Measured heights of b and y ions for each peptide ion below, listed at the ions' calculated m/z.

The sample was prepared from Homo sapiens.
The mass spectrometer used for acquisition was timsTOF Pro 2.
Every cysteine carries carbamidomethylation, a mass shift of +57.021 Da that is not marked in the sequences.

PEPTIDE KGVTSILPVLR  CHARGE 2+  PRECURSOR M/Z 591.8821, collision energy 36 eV
285.192 35 b3
386.240 16 b4
473.272 36 b5
484.324 66 y4
586.356 51 b6
597.408 32 y5
699.440 6 b7
710.492 68 y6
797.524 100 y7
898.572 83 y8
997.640 46 y9
1008.645 13 b10
1054.662 79 y10

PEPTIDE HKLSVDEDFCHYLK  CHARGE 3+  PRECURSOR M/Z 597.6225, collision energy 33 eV
260.197 42 y2
266.161 100 b2
379.245 30 b3
556.247 73 y8++
560.319 40 y4
706.811 51 y11++
720.350 32 y5
766.335 61 b12++
809.415 18 b7
827.401 14 y13++
867.418 31 y6
924.442 27 b8
982.445 7 y7
1071.510 34 b9
1111.488 13 y8
1226.515 56 y9
1368.600 6 b11

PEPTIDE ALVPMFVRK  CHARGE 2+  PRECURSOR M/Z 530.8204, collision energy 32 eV
284.197 7 b3
303.214 24 y2
381.250 11 b4
402.282 20 y3
549.351 17 y4
680.391 14 y5
758.427 11 b7
777.444 100 y6
876.512 10 y7
989.596 11 y8

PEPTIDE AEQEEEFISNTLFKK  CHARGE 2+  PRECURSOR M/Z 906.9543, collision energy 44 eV
275.208 47 y2
422.276 44 y3
458.188 58 b4
535.360 100 y4
587.231 56 b5
636.408 58 y5
716.273 42 b6
750.451 49 y6
837.483 67 y7
863.342 32 b7
950.567 37 y8
976.426 49 b8
1097.635 46 y9
1226.678 53 y10
1355.721 23 y11
1391.633 29 b12
1484.763 54 y12
1538.701 19 b13

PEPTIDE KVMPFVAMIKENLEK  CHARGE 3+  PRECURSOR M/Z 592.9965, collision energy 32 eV
351.704 100 b6++
359.211 36 b3
380.714 65 y6++
456.264 62 b4
503.282 43 y4
587.829 70 y10++
603.332 26 b5
632.325 55 y5
702.401 34 b6
709.889 39 y12++
760.420 63 y6
773.438 32 b7
775.409 53 y13++
824.944 50 y14++
873.504 42 y7
904.478 23 b8
1004.544 40 y8
1017.562 41 b9
1075.582 36 y9
1145.657 48 b10
1174.650 30 y10
1418.771 33 y12

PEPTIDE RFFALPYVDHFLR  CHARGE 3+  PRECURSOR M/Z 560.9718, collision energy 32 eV
344.182 41 y5++
393.716 51 y6++
435.271 100 y3
451.245 31 b3
475.248 65 y7++
522.282 62 b4
555.293 46 b9++
572.330 49 y4
635.366 76 b5
687.357 72 y5
689.369 11 y11++
786.426 30 y6
895.482 52 b7
949.489 23 y7
994.551 39 b8
1046.542 31 y8
1109.578 34 b9
1246.637 31 b10

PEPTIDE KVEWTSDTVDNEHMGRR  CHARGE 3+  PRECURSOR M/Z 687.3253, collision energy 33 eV
357.213 41 b3
450.217 76 y7++
519.282 27 y4
543.293 49 b4
607.788 62 y10++
656.341 24 y5
708.818 62 y12++
759.342 100 y13++
846.399 36 b7
852.381 74 y14++
899.426 44 y7
916.903 97 y15++
947.447 59 b8
966.437 73 y16++
1161.542 12 b10

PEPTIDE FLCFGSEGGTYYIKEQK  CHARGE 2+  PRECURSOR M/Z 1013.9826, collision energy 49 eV
404.214 72 y3
421.190 78 b3
532.309 35 y4
568.259 100 b4
645.393 76 y5
808.456 73 y6
841.355 72 b7
1129.589 38 y9
1186.610 58 y10
1382.572 52 b12
1402.685 47 y12
1459.706 23 y13
1495.656 74 b13
1606.775 55 y14

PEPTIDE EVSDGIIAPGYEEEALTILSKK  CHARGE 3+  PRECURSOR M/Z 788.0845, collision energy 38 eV
229.118 20 b2
316.150 34 b3
362.240 30 y3
431.177 36 b4
437.292 59 y8++
475.324 30 y4
488.199 26 b5
588.408 4 y5
601.283 21 b6
630.856 52 y11++
689.456 29 y6
714.367 34 b7
740.898 28 y13++
785.404 26 b8
789.425 100 y14++
802.540 32 y7
824.943 99 y15++
873.577 24 y8
881.485 80 y16++
938.027 25 y17++
939.478 48 b10
966.538 20 y18++
1002.619 13 y9
1024.052 28 y19++
1067.568 43 y20++
1117.102 50 y21++
1131.662 15 y10
1260.705 16 y11
1360.627 19 b13
1577.842 18 y14
1648.879 26 y15